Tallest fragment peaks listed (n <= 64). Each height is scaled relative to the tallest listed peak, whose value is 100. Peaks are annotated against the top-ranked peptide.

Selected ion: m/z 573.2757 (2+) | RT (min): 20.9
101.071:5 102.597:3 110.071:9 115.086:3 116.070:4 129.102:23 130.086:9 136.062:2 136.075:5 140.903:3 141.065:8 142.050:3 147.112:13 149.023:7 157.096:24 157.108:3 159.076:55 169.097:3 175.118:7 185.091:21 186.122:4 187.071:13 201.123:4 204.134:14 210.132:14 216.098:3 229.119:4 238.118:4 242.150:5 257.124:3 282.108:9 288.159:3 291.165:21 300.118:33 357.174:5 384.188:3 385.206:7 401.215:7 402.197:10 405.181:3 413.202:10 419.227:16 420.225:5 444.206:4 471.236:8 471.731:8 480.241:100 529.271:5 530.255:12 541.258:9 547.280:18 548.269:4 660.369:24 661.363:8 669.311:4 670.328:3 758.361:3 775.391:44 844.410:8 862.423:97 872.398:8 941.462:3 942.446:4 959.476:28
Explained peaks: 147.112 y1 | 204.134 y2 | 291.165 y3 | 419.227 y4 | 547.280 y5 | 660.369 y6 | 775.391 y7 | 862.423 y8 | 959.476 y9 | 480.241 y9(2+) | 187.071 b2 | 129.102 y1-H2O | 130.086 y1-NH3 | 186.122 y2-H2O | 401.215 y4-H2O | 402.197 y4-NH3 | 529.271 y5-H2O | 530.255 y5-NH3 | 758.361 y7-NH3 | 844.410 y8-H2O | 941.462 y9-H2O | 942.446 y9-NH3 | 471.236 y9-H2O(2+) | 471.731 y9-NH3(2+) | 159.076 a2 | 157.096 internal PS-CO | 169.097 internal AP | 185.091 internal PS | 201.123 internal DL-CO | 216.098 internal QS | 229.119 internal DL | 242.150 internal LQ | 257.124 internal QQ | 282.108 internal PSD-H2O | 300.118 internal PSD | 357.174 internal DLQ | 413.202 internal PSDL | 444.206 internal SDLQ | 541.258 internal PSDLQ | 101.071 Q immonium
Suggested sequence: DAPSDLQQSGK (0.99)
PTMs: none
Precursor mass error: +0.7 ppm
Share of listed intensity explained: 85%
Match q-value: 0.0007
Neutral mass: 1144.537 Da
Order taken from the database: D1-A2

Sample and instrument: The proteins had been digested by trypsin. What were the spectra measured on? Q Exactive HF-X.